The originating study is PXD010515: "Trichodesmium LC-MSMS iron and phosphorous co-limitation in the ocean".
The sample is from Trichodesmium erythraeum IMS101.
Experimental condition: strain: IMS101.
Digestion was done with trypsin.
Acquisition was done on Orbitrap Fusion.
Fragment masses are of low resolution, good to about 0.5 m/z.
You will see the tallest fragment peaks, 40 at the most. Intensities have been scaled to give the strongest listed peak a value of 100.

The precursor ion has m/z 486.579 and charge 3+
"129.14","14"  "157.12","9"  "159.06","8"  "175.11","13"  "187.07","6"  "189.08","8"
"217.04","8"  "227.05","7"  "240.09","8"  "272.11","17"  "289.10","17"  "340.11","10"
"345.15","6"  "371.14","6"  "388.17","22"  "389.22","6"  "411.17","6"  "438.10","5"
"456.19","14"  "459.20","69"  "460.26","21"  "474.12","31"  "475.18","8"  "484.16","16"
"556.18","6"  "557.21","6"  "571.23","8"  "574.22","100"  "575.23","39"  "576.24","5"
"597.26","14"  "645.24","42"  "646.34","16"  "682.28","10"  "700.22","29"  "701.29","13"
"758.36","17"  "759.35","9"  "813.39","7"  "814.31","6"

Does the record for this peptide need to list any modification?
Negative.

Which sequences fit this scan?
SEKEPELADAVNR
How sure: firm, 99%

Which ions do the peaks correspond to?
y1-H2O	157.12
y1	175.11
a2	189.08
b2	217.04
y2-NH3	272.11
y2	289.10
b3	345.15
y3	388.17
y3 isotope	389.22
b4-H2O	456.19
y4	459.20
y4 isotope	460.26
b4	474.12
b4 isotope	475.18
y9-NH3^2+ or y9-H2O^2+	484.16
y5-H2O	556.18
b5	571.23
y5	574.22
y5 isotope	575.23
y6	645.24
y6 isotope	646.34
b6-H2O	682.28
b6	700.22
b6 isotope	701.29
y7	758.36
y7 isotope	759.35
b7	813.39

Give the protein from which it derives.
dTDP-4-dehydrorhamnose reductase (Tery_1344, Q116B5), residues 66 to 78.